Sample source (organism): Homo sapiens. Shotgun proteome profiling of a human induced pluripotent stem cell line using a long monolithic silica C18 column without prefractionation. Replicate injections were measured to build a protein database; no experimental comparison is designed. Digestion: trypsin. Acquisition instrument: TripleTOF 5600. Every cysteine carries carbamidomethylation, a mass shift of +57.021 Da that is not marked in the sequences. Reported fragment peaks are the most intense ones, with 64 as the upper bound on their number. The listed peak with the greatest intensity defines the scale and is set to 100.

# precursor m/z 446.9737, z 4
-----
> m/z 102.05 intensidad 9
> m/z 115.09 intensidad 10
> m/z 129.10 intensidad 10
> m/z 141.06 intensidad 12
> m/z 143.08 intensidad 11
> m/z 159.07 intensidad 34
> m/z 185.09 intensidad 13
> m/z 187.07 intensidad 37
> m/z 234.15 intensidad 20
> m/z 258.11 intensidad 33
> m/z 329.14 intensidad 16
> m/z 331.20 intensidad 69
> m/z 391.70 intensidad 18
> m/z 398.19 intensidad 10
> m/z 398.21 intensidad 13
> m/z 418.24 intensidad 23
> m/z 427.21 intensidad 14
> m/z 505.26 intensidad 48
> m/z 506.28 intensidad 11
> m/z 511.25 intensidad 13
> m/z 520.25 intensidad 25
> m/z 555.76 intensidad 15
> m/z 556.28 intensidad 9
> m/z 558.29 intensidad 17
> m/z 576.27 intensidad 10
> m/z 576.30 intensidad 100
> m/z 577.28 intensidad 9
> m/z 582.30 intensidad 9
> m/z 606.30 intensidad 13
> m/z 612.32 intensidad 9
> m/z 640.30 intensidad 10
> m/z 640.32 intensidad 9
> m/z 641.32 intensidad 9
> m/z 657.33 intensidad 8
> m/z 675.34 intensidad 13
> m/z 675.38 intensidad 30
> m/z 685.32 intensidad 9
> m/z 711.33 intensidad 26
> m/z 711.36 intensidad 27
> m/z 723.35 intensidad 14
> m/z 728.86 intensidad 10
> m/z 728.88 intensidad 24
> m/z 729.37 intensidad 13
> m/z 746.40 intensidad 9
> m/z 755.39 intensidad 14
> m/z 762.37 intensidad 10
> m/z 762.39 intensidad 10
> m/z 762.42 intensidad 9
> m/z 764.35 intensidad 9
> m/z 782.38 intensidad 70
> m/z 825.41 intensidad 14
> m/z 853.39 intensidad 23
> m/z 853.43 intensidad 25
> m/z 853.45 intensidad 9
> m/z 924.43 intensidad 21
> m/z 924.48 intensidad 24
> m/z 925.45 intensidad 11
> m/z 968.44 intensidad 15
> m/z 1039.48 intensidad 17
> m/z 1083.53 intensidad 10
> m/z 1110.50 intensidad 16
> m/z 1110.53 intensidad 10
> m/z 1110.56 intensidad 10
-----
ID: GEAAAERPGEAAVASSPSK (confidence 99%)
PTMs: none
Elemental formula: C73H121N23O29
Theoretical neutral mass: 1783.8701 Da
Precursor error: -2.4 ppm
Backbone bonds with an ion: 13 of 18
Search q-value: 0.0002
Residues the ladder does not order: G1-E2, A5-R7, G9-E10, S18-K19
Assigned peaks: y2 234.15 | y3 331.20 | y4 418.24 | y5 505.26 | y6 576.30 | y7 675.38 | y8 746.40 | y15++ 728.88 | b2 187.07 | b3 258.11 | b4 329.14 | b7 685.32 | b8 782.38 | b8++ 391.70 | b10 968.44 | b11 1039.48 | b11++ 520.25 | b12 1110.53 | b12++ 555.76 | y6-H2O 558.29 | y8-NH3 729.37 | y12-NH3 1083.53 | y16-H2O++ 755.39 | b8-H2O 764.35 | a2 159.07 | a7 657.33 | internal AA-CO 115.09 | internal AA 143.08 | internal SP 185.09 | E immonium 102.05